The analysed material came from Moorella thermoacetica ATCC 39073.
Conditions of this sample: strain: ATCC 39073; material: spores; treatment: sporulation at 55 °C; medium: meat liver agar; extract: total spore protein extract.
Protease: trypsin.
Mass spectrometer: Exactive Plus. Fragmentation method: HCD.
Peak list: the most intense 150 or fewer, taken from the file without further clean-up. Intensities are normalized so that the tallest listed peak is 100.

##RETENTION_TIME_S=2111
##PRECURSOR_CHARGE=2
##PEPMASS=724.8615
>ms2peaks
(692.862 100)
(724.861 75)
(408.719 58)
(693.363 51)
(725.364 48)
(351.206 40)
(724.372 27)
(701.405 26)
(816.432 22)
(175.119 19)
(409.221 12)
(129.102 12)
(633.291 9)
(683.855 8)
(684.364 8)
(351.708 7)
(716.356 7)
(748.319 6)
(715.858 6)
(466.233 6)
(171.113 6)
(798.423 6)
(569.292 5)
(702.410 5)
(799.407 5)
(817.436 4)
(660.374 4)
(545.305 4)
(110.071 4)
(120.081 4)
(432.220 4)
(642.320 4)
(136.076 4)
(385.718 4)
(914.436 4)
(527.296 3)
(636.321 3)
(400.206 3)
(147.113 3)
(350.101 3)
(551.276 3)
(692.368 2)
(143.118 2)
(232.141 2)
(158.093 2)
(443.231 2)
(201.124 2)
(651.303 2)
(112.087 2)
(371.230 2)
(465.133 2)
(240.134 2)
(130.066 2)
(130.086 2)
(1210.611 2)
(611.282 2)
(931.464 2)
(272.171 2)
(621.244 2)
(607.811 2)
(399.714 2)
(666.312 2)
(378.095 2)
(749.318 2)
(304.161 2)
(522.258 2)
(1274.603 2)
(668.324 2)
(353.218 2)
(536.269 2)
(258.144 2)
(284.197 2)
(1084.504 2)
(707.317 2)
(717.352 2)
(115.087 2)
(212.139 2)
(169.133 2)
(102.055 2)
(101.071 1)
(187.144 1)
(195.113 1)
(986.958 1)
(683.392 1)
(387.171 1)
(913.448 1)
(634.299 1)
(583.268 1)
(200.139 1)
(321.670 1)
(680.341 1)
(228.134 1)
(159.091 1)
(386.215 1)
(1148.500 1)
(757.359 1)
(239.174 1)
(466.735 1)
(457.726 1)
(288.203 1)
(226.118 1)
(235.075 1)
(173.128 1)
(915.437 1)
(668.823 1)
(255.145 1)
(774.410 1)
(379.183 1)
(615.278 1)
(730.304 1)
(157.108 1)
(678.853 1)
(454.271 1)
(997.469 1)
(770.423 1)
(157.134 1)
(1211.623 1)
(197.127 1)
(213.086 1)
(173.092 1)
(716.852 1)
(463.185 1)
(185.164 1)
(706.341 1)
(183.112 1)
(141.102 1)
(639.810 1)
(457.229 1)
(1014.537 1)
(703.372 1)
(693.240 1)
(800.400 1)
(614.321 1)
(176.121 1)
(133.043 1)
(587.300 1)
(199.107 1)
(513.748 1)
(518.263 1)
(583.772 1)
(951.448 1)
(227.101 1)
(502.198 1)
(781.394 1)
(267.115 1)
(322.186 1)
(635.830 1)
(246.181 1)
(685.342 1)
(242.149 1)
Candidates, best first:
1. IGLSM[+15.9949]DDLRQER (high, 99%)
Mods: oxidation on M5
Elemental formula: C58H101N19O22S
Calculated monoisotopic mass: 1447.7089 Da
Backbone bonds with an ion: 10 of 11
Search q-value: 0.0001
Source protein: D-xylose-binding periplasmic protein (Moth_2022, Q2RGX1)
Position in protein: 51-62
Organism: Moorella thermoacetica
Order not fixed by the main ion series: L8-R9
Fragment assignments: 175.119 y(1), 304.161 y(2), 432.220 y(3), 701.405 y(5), 816.432 y(6), 408.719 y(6)^2, 931.464 y(7), 466.233 y(7)^2, 583.268 y(9)^2, 639.810 y(10)^2, 668.324 y(11)^2, 171.113 b(2), 284.197 b(3), 371.230 b(4), 518.263 b(5), 633.291 b(6), 748.319 b(7), 1274.603 b(11), 157.108 y(1)-18, 158.093 y(1)-17, 683.392 y(5)-18, 798.423 y(6)-18, 799.407 y(6)-17, 399.714 y(6)-18^2, 400.206 y(6)-17^2, 913.448 y(7)-18, 914.436 y(7)-17, 457.229 y(7)-18^2, 1148.500 y(9)-17, 607.811 y(10)-64^2, 636.321 y(11)-64^2, 353.218 b(4)-18, 569.292 b(6)-64, 615.278 b(6)-18, 730.304 b(7)-18, 1210.611 b(11)-64, 143.118 a(2), 692.862 parent-64^2, 715.858 parent-18^2, 724.861 parent^2, 173.128 internal-LS-28, 183.112 internal-LS-18, 201.124 internal-LS, 235.075 internal-SM[+15.9949], 240.134 internal-GLS-18, 258.144 internal-GLS, 350.101 internal-SM[+15.9949]D, 378.095 internal-M[+15.9949]DD, 463.185 internal-LSM[+15.9949]D, 527.296 internal-LRQE, 101.071 imm Q, 102.055 imm E, 112.087 imm R-17, 176.121 y(1)+i, 409.221 y(6)^2+i, 466.735 y(7)^2+i, 583.772 y(9)^2+i, 634.299 b(6)+i, 668.823 y(11)^2+i, 693.363 parent-64^2+i, 702.410 y(5)+i, 716.356 parent-18^2+i, 716.852 parent-18^2+2i, 725.364 parent^2+i, 749.318 b(7)+i, 817.436 y(6)+i, 915.437 y(7)-17+i, 1211.623 b(11)-64+i